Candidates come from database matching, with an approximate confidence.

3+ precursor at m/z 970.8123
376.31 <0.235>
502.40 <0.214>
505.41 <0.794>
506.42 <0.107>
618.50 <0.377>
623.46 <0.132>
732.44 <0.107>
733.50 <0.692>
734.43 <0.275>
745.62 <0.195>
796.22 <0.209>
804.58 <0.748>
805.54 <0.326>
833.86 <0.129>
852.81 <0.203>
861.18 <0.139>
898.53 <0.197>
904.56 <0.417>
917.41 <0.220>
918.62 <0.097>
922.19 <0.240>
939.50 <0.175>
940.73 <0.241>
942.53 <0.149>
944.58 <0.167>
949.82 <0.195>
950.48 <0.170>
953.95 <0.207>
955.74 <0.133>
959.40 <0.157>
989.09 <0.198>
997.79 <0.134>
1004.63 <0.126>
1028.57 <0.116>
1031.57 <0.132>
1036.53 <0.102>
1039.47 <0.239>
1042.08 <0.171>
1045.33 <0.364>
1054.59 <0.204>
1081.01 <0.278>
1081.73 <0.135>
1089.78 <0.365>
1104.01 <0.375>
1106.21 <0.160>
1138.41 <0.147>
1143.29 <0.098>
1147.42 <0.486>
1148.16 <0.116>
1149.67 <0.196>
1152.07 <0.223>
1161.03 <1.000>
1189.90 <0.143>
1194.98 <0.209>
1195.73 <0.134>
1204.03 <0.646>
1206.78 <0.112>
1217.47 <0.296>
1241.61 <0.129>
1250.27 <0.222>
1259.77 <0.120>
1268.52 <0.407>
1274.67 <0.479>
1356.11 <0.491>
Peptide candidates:
1) SIYNLNEDEELTHYGQSLADIEK[TMT6plex] (very strong, 99%)
PTMs: a TMT 6/10/11-plex tag on K23; Elemental formula: C124[13C]4H197N30[15N]O46; Calculated monoisotopic mass: 2909.4134 Da; Matched intensity: 54%; Protein match: Nucleolar protein 14 (NOP14, P78316); Protein's organism: Homo sapiens; Measured neutral mass: 2909.415 Da
Peak assignments:
y1	376.31
y2	505.41
y3	618.50
y4	733.50
y5	804.58
y7	1004.63
y11++	745.62
y12++	796.22
y17++	1104.01
y18++	1161.03
y19++	1217.47
y21++	1356.11
y21+++	904.56
b16++	953.95
b17++	997.79
b19++	1089.78
b20++	1147.42
b21++	1204.03
b22++	1268.52
y2 isotope	506.42
y4 isotope	734.43
y5 isotope	805.54

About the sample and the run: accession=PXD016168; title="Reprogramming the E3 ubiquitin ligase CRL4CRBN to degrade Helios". This sample is of Homo sapiens origin. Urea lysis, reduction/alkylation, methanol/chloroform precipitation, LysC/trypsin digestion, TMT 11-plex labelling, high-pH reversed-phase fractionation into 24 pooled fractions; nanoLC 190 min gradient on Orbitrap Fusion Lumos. The sample: run type: fraction series; strain: Jurkat; material: cells; health: T-cell acute lymphoblastic leukemia cell line; time: 4 hours; tmt channels: vehicle (DMSO) x3, ALV1 1 µM, ALV2 1 µM; fraction: 12. Digestion protease: trypsin. Acquired on Orbitrap Fusion Lumos with CID. MS2 resolution: low (0.5 m/z tolerance).